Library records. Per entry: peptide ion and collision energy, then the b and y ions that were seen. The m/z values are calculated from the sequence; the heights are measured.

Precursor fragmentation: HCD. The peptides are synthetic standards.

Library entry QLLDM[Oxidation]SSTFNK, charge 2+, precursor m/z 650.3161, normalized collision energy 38
147.113 : 54 (y1)
242.150 : 46 (b2)
261.156 : 100 (y2)
355.234 : 15 (b3)
408.224 : 64 (y3)
509.272 : 39 (y4)
596.304 : 37 (y5)
683.336 : 49 (y6)
830.371 : 15 (y7)
945.398 : 25 (y8)
1058.482 : 12 (y9)

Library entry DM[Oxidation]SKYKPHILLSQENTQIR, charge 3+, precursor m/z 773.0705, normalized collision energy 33
175.119 : 22 (y1)
263.070 : 29 (b2)
288.203 : 7 (y2)
350.102 : 9 (b3)
416.262 : 5 (y3)
444.730 : 6 (y7++)
478.197 : 4 (b4)
488.246 : 11 (y8++)
502.237 : 28 (b8++)
517.309 : 9 (y4)
544.788 : 41 (y9++)
558.779 : 30 (b9++)
601.330 : 28 (y10++)
615.321 : 25 (b10++)
631.352 : 27 (y5)
641.260 : 7 (b5)
657.872 : 9 (y11++)
671.863 : 11 (b11++)
715.379 : 5 (b12++)
726.402 : 6 (y12++)
760.395 : 33 (y6)
769.355 : 4 (b6)
774.928 : 12 (y13++)
779.408 : 3 (b13++)
838.976 : 5 (y14++)
843.930 : 2 (b14++)
888.453 : 32 (y7)
920.507 : 8 (y15++)
975.485 : 100 (y8)
984.555 : 4 (y16++)
1003.467 : 5 (b8)
1028.071 : 8 (y17++)
1088.569 : 68 (y9)
1116.551 : 2 (b9)
1201.654 : 56 (y10)
1314.738 : 11 (y11)

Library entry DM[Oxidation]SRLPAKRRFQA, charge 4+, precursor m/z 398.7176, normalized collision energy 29
253.605 : 6 (b4++)
263.070 : 3 (b2)
325.195 : 11 (y8+++)
403.243 : 4 (y6++)
414.923 : 7 (y10+++)
438.762 : 17 (y7++)
443.934 : 100 (y11+++)
487.288 : 88 (y8++)
492.945 : 22 (y12+++)
506.203 : 10 (b4)
543.830 : 7 (y9++)
619.287 : 1 (b5)